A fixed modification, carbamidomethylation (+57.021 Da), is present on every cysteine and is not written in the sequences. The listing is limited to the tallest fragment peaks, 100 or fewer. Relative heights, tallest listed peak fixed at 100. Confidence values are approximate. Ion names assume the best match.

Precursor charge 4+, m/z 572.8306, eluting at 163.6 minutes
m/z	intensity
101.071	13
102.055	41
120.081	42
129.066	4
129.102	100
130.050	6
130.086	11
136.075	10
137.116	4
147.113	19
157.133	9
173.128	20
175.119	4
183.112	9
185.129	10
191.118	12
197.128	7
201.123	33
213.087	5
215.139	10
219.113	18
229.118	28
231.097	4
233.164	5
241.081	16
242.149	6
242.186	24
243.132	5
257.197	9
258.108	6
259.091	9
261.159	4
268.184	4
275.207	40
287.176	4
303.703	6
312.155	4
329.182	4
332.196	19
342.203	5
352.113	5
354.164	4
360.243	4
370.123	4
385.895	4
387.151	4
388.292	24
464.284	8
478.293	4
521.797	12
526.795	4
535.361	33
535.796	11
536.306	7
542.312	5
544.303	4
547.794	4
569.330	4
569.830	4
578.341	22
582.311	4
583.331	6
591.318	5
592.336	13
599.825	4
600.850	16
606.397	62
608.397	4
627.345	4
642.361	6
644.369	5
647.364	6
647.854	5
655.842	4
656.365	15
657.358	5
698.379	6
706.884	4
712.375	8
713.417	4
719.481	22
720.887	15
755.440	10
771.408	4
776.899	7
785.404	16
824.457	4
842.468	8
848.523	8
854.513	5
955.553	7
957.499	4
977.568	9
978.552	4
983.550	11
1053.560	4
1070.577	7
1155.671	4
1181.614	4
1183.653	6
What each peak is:
- y1 +K, 147.11
- y2 +K, 275.21
- y3 +L, 388.29
- y4 +F, 535.36
- y4++, 268.18
- y5 +A, 606.40
- y5++, 303.70
- y6 +I, 719.48
- y6++, 360.24
- y7 +E, 848.52
- y8 +E, 977.57
- b2 +LD, 229.12
- b3 +L, 342.20
- b5 +ER, 627.35
- b6 +K, 755.44
- b7 +V, 854.51
- b8 +E, 983.55
- b9 +S, 1070.58
- b9++, 535.80
- b10++ +L, 592.34
- b11++ +Q, 656.37
- b12++ +E, 720.89
- b13++ +E, 785.40
- y1-H2O, 129.10
- y1-NH3, 130.09
- y2-H2O, 257.20
- y10-H2O++, 600.85
- y11-H2O++, 644.37
- b9-NH3, 1053.56
- b9-H2O++, 526.80
- b10-H2O++, 583.33
- b11-H2O++, 647.36
- b11-NH3++, 647.85
- b12-NH3++, 712.38
- b13-NH3++, 776.90
- a2, 201.12
- a8, 955.55
- int. IA-CO, 157.13
- int. IA, 185.13
- int. AF-CO, 191.12
- int. LE-CO, 215.14
- int. AF, 219.11
- int. EE-CO, 231.10
- int. FL-CO, 233.16
- int. EE-H2O, 241.08
- int. LQ, 242.15
- int. LK, 242.19
- int. LE, 243.13
- int. QE, 258.11
- int. EE, 259.09
- int. FL, 261.16
- int. SLQ, 329.18
- int. IAF, 332.20
- int. QEE, 387.15
- imm(Q), 101.07
- imm(E), 102.06
- imm(F), 120.08
Match: LDLERKVESLQEEIAFLKK (0.99)
Modifications: none | Error: +6.3 ppm | From protein: Vimentin (VIM, P08670) | Residues: 218-236 | Observed mass: 2287.293 Da | Order taken from the database: L1-D2, E4-R5

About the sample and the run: The sample is from Homo sapiens. Recorded for this sample: material: breast tumour tissue (FFPE) spiked with super-SILAC mix. The digest was prepared with trypsin. Peptides were fragmented with HCD.